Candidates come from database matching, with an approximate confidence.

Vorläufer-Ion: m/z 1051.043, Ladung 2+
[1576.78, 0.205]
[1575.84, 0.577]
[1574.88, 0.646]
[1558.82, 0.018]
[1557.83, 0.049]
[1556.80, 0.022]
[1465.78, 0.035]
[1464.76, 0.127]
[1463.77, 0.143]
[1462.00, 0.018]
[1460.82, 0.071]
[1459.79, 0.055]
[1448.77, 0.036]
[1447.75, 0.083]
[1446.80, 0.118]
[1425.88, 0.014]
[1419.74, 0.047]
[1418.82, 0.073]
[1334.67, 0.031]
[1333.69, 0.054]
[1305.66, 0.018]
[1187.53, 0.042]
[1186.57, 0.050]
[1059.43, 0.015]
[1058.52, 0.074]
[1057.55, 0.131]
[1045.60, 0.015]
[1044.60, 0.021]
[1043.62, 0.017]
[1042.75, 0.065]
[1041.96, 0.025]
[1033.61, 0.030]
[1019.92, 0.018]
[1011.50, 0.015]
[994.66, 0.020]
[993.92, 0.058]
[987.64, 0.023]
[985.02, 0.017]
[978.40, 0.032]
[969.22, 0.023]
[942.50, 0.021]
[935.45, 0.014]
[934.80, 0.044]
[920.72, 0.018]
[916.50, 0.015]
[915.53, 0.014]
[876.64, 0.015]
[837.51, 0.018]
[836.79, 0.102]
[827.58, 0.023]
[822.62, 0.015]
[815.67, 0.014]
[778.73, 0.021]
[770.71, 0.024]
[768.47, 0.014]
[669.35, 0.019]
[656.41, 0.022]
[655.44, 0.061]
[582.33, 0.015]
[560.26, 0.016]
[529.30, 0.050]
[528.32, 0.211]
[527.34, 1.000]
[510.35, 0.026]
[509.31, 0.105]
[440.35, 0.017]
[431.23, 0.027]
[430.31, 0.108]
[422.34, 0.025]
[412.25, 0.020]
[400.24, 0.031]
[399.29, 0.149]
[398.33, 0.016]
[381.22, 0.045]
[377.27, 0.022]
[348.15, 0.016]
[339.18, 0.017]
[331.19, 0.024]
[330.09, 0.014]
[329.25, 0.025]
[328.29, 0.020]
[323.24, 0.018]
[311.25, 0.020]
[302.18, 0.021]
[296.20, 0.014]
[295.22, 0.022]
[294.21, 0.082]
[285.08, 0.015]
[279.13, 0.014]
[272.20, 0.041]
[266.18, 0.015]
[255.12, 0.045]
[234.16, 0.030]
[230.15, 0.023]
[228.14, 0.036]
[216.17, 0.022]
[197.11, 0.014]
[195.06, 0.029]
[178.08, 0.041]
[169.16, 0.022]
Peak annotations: 216.17 (y(2)-H2O), 234.16 (y(2)), 255.12 (b(2)-NH3), 272.20 (b(2)), 430.31 (y(4)), 431.23 (y(4) 13C), 509.31 (y(5)-H2O), 527.34 (y(5)), 528.32 (y(5) 13C), 655.44 (y(6)), 656.41 (y(6) 13C), 836.79 (b(14) 2+), 942.50 (b(8)), 1044.60 (y(9)), 1045.60 (y(9) 13C), 1057.55 (b(9)), 1058.52 (b(9) 13C), 1186.57 (b(10)), 1187.53 (b(10) 13C), 1333.69 (b(11)), 1334.67 (b(11) 13C), 1418.82 (a(12)), 1446.80 (b(12)), 1447.75 (b(12) 13C), 1556.80 (b(13)-H2O), 1557.83 (b(13)-NH3), 1558.82 (b(13)-NH3 13C), 1574.88 (b(13)), 1575.84 (b(13) 13C)
Putative peptide: DRPVNSWSDEFLKPPVSK (0.99)
Formula: C95H145N25O29 | Calculated mass: 2100.0640 Da | Matched intensity: 62% | Backbone bonds with an ion: 9 of 17 | Protein match: Reiske iron-sulfur protein, mitochondrial (Tb09.211.4700, Q38D40) | Precursor neutral mass: 2100.071 Da | Order not shown by the fragments: D1-R2, P3-S8, P15-V16, S17-K18

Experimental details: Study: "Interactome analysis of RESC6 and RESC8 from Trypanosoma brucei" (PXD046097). Sample origin: Trypanosoma brucei. The sample: strain: procyclic form 29-13; material: mitochondrial extract; extract: streptavidin pulldown of biotinylated proteins; genotype: RESC8-TurboID, RESC14 RNAi. Peptides were produced with trypsin as the protease. Fragmentation: HCD; instrument: Orbitrap Fusion Lumos. Fragment tolerance: 0.5 m/z.